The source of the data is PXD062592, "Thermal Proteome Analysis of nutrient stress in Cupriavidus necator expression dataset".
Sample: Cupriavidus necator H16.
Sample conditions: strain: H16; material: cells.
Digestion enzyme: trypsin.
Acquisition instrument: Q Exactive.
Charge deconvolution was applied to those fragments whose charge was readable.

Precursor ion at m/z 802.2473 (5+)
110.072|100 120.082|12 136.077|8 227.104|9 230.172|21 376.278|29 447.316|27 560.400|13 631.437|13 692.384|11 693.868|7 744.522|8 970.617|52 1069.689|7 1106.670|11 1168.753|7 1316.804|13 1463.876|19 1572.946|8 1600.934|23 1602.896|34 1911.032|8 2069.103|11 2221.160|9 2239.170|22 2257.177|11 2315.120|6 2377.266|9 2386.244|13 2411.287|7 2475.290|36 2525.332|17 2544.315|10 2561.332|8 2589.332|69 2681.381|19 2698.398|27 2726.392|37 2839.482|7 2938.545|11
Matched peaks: 376.278 y1 | 447.316 y2 | 560.400 y3 | 631.437 y4 | 744.522 y5 | 970.617 y7 | 1069.689 y8 | 1168.753 y9 | 692.384 b4 | 1106.670 b6 | 1316.804 b8 | 1463.876 b9 | 1600.934 b10 | 1911.032 b12 | 2069.103 b14 | 2257.177 b16 | 2475.290 b18 | 2589.332 b19 | 2726.392 b20 | 2839.482 b21 | 2938.545 b22 | 2239.170 b16-H2O | 2386.244 b17-H2O | 2411.287 b18-CH4SO | 2525.332 b19-CH4SO | 1572.946 a10 | 2561.332 a19 | 2698.398 a20 | 227.104 internal-PE | 110.072 immonium H | 120.082 immonium F | 136.077 immonium Y | 230.172 whole tag
Likeliest peptide: [TMT6plex]-FSIDGK[TMT6plex]PIFHYM[Oxidation]GTSTFANHIVVPEIALAK[TMT6plex]
How sure: near certain
PTMs: a TMT 6/10/11-plex tag on the N-terminus, a TMT 6/10/11-plex tag on K6, oxidation on M12 and a TMT 6/10/11-plex tag on K30; Calculated mass: 4006.1999 Da; Matched intensity: 88%; Bond coverage: 19 of 29; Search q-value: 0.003; Protein: S-(hydroxymethyl)glutathione dehydrogenase (adhC, Q0K1Y8); Position in protein: 125-154; Residues the ladder does not order: F1-D4, G5-K6, P7-I8, Y11-M12, G13-T14, S15-T16, F17-A18, P24-E25